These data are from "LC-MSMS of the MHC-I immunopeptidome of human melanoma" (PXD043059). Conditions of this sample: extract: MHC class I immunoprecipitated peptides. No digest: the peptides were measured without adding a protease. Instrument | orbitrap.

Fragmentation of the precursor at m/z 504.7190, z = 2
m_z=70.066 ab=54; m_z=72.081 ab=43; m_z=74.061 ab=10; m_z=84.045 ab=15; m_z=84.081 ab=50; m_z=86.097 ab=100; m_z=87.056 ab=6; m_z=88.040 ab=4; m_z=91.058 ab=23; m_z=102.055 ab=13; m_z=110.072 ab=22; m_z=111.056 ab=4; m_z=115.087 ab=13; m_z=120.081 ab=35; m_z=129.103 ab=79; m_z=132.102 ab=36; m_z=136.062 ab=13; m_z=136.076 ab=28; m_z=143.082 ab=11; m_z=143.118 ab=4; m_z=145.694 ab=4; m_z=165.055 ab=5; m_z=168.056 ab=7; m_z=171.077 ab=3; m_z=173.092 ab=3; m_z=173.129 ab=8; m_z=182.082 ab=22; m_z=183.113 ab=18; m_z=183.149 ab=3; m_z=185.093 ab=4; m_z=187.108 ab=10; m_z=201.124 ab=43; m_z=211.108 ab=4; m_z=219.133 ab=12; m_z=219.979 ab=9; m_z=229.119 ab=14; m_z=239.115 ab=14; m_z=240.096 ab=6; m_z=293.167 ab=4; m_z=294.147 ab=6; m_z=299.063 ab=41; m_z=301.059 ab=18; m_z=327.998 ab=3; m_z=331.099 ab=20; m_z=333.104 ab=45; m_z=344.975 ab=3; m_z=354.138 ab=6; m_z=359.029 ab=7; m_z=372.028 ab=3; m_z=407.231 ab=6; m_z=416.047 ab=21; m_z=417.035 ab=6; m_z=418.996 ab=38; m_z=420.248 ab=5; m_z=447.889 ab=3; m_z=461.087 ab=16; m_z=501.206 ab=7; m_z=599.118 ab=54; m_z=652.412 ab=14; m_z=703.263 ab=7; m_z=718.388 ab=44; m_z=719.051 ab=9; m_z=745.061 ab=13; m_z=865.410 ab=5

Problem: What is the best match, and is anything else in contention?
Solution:
- THDFSDSSL - 99%

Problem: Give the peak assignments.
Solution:
m/z 74.061: a1
m/z 86.097: immonium L/I
m/z 88.040: immonium D
m/z 110.072: immonium H
m/z 120.081: immonium F
m/z 132.102: y1
m/z 201.124: y2-H2O
m/z 219.133: y2
m/z 239.115: b2
m/z 354.138: b3
m/z 501.206: b4
m/z 703.263: b6